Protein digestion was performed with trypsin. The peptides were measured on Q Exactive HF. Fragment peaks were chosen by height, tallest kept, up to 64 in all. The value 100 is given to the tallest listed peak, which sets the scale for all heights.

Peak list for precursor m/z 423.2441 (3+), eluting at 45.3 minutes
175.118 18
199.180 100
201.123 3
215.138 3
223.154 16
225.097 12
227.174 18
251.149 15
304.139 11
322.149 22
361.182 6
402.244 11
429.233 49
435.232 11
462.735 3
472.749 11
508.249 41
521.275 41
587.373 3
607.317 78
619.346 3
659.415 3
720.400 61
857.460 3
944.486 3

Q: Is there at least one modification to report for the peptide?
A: No.

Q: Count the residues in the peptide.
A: Number of residues: 11.

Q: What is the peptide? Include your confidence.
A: LIPSHIVFGER
Posterior probability: 0.99
Close rivals: none close

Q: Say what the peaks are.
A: 175.118 = y1; 199.180 = a2; 223.154 = int(HI-CO); 225.097 = int(SH); 227.174 = b2; 251.149 = int(HI); 304.139 = int(PSH-H2O); 322.149 = int(PSH); 361.182 = y3; 429.233 = y7++; 435.232 = int(IPSH); 472.749 = y8++; 508.249 = y4; 521.275 = y9++; 607.317 = y5; 720.400 = y6; 857.460 = y7; 944.486 = y8

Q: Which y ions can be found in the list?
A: y1, y3, y4, y5, y6, y7, y8 and y9.